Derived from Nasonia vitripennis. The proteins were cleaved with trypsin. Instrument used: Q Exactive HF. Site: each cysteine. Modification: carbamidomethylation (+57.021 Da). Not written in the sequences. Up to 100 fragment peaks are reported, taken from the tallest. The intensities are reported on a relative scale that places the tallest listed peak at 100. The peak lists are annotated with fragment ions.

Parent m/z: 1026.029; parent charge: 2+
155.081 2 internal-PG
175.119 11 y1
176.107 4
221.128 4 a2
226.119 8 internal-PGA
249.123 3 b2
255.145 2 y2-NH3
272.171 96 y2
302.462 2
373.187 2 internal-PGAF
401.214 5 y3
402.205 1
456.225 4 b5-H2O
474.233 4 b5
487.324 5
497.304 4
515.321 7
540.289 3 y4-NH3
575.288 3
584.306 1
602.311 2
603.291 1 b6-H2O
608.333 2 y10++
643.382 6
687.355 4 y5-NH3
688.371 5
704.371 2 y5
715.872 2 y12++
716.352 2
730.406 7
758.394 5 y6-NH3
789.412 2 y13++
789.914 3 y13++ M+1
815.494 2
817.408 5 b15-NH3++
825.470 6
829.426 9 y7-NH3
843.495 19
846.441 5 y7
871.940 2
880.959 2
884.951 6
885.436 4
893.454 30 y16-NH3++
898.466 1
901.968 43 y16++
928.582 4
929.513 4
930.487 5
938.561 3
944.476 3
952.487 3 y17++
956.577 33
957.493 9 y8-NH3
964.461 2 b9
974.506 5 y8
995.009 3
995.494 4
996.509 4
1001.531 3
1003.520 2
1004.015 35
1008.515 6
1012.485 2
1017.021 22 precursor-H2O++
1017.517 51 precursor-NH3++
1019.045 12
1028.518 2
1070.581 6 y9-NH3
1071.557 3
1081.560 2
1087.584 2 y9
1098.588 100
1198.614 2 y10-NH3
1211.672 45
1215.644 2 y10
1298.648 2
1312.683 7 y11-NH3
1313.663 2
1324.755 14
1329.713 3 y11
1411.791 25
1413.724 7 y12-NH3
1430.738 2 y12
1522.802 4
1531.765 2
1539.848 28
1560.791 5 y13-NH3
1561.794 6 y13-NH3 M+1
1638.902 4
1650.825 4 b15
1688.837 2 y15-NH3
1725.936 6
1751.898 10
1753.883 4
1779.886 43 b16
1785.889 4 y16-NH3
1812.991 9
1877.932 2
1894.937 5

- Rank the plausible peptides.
  FTPGAFTNQIQAAFREPR, 99%

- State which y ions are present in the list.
  y1, y2, y3, y5, y7, y8, y9, y10, y11, y12, y13, y16 and y17.

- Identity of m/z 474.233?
  m/z 474.233 is identified as b5, representing the first 5 residues (FTPGA), charge 1+.